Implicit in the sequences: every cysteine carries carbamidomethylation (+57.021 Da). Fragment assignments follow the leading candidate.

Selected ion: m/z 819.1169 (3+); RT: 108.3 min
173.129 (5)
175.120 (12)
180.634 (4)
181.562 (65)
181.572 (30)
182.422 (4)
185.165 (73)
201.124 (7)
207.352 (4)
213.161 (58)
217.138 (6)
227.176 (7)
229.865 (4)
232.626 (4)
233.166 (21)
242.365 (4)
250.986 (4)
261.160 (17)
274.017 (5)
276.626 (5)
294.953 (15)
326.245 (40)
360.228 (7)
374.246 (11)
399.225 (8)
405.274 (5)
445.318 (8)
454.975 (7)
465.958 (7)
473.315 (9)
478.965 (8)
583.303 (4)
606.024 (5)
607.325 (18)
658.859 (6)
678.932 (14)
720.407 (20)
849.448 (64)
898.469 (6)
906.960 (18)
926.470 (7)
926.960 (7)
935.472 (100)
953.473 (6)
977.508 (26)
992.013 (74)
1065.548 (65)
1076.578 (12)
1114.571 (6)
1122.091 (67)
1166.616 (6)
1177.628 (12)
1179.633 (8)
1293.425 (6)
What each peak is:
- 173.129: int(SL-CO)
- 175.120: y1
- 185.165: a2
- 201.124: int(SL)
- 213.161: b2
- 227.176: int(IL)
- 233.166: int(LF-CO)
- 261.160: int(LF)
- 326.245: b3
- 374.246: int(ILF)
- 445.318: a4
- 473.315: b4
- 607.325: y5
- 720.407: y6
- 849.448: y7
- 906.960: y16++
- 926.470: y17-H2O++
- 926.960: y17-NH3++
- 935.472: y17++
- 977.508: y8
- 992.013: y18++
- 1065.548: y19++
- 1076.578: y9
- 1122.091: y20++
- 1177.628: y10
Proposed peptide: VILFIGDGSLQLTVQEISTMIR and a sodium ion in place of a proton (+21.982 Da), position not fixed by the fragments
Confidence: 0.90

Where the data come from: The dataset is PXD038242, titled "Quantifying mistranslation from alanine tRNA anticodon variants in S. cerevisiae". Taxonomy: Saccharomyces cerevisiae. Conditions of this sample: material: cells; medium: medium lacking leucine and uracil. The peptides come from proteins digested with trypsin. Acquisition: HCD on Orbitrap Eclipse.